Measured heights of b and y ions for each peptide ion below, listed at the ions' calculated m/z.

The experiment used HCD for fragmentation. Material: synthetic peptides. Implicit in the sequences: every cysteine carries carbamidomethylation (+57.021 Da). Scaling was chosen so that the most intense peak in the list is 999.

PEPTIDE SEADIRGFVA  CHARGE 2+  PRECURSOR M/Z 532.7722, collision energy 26
BEGIN PEAKS
- 189.123 : 170 "y2"
- 217.082 : 779 "b2"
- 288.119 : 100 "b3"
- 403.146 : 70 "b4"
- 438.714 : 130 "b8^2"
- 488.248 : 80 "b9^2"
- 489.256 : 10 "y9^2"
- 516.230 : 10 "b5"
- 549.314 : 100 "y5"
- 662.398 : 260 "y6"
- 672.331 : 50 "b6"
- 729.353 : 40 "b7"
- 777.425 : 300 "y7"
- 848.462 : 999 "y8"
- 876.421 : 529 "b8"
- 975.489 : 90 "b9"
- 977.505 : 10 "y9"
END PEAKS

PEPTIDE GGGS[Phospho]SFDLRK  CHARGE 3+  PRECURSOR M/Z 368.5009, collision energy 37
BEGIN PEAKS
- 115.050 : 330 "b2"
- 147.113 : 310 "y1"
- 172.072 : 50 "b3"
- 208.653 : 679 "y3^2"
- 266.166 : 60 "y4^2"
- 303.214 : 250 "y2"
- 339.700 : 200 "y5^2"
- 383.216 : 60 "y6^2"
- 416.298 : 999 "y3"
- 531.325 : 759 "y4"
- 678.393 : 300 "y5"
- 765.425 : 60 "y6"
END PEAKS

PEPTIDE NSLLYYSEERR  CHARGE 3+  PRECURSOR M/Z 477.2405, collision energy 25
BEGIN PEAKS
- 175.119 : 20 "y1"
- 202.082 : 120 "b2"
- 230.635 : 20 "y3^2"
- 315.166 : 100 "b3"
- 331.220 : 40 "y2"
- 338.672 : 20 "y5^2"
- 420.204 : 140 "y6^2"
- 501.736 : 619 "y7^2"
- 558.278 : 999 "y8^2"
- 614.820 : 679 "y9^2"
- 658.336 : 270 "y10^2"
END PEAKS

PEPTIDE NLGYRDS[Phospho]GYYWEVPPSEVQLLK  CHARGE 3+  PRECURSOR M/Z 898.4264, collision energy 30
BEGIN PEAKS
- 147.113 : 40 "y1"
- 228.134 : 40 "b2"
- 260.197 : 20 "y2"
- 457.271 : 80 "y8^2"
- 501.340 : 30 "y4"
- 505.798 : 959 "y9^2"
- 553.719 : 60 "b9^2"
- 555.332 : 20 "y10^2"
- 600.408 : 20 "y5"
- 604.320 : 20 "b5"
- 635.250 : 50 "b10^2"
- 719.347 : 10 "b6"
- 728.290 : 130 "b11^2"
- 792.811 : 150 "b12^2"
- 816.483 : 40 "y7"
- 842.346 : 40 "b13^2"
- 913.535 : 180 "y8"
- 1010.588 : 999 "y9"
- 1106.430 : 110 "b9"
- 1109.656 : 70 "y10"
- 1233.573 : 10 "y20^2"
- 1238.699 : 30 "y11"
- 1269.494 : 220 "b10"
- 1455.573 : 60 "b11"
- 1584.615 : 60 "b12"
- 1683.684 : 70 "b13"
END PEAKS